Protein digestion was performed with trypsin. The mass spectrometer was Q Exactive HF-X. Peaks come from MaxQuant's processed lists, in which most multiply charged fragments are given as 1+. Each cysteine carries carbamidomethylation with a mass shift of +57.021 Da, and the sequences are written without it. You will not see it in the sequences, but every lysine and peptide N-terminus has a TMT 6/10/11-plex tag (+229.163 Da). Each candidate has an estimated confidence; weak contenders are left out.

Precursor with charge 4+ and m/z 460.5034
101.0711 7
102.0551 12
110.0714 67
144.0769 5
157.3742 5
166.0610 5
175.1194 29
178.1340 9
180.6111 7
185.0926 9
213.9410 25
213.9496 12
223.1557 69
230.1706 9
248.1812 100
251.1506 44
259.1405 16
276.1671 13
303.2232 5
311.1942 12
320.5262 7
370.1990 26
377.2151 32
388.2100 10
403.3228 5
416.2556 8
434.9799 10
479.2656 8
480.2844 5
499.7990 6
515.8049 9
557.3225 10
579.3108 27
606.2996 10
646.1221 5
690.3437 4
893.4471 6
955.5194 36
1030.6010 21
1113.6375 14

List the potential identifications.
HIHITQATETTTTR (prob. 99%)

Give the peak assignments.
immonium Q (101.0711), immonium E (102.0551), immonium H (110.0714), y1 (175.1194), tag ion (230.1706), y2-NH3 (259.1405), y2 (276.1671), b6+++ (320.5262), y3 (377.2151), b5++ (416.2556), b6++ (480.2844), b7++ (515.8049), b8-H2O++ (557.3225), y5 (579.3108), y6-H2O (690.3437), b7 (1030.6010), b8-H2O (1113.6375)

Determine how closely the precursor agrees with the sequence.
The deviation from the calculated m/z of 460.5035 is -0.2 ppm.